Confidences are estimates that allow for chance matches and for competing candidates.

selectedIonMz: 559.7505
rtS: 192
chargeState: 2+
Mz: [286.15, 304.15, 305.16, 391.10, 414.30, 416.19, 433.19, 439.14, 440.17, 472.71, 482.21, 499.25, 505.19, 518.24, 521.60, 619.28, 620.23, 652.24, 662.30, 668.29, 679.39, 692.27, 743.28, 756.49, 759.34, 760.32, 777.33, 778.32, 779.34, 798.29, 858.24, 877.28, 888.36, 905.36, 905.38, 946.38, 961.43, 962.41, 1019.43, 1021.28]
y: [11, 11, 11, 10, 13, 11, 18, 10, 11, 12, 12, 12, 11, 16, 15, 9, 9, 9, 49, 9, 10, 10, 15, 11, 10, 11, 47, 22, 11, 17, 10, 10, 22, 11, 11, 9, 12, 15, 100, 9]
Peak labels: 662.30 (y5), 777.33 (y6), 962.41 (y8), 1019.43 (y9), 286.15 (y2-H2O), 888.36 (y7-NH3), 472.71 (y8-H2O++), 440.17 (b5-NH3), 668.29 (b7-H2O)
Match: VGGQDTQEER
Posterior probability: 99%
PTMs: none
Precursor error: -12.1 ppm
Matched intensity: 43%
Bonds covered: 4 of 9
Neutral mass: 1117.486 Da
Residues whose order the peaks leave open: G3-Q4, T6-R10

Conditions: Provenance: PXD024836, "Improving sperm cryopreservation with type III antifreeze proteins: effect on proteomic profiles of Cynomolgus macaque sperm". Sample conditions: organism: Macaca fascicularis; material: sperm. Proteolytic enzyme: trypsin. Which instrument? timsTOF Pro.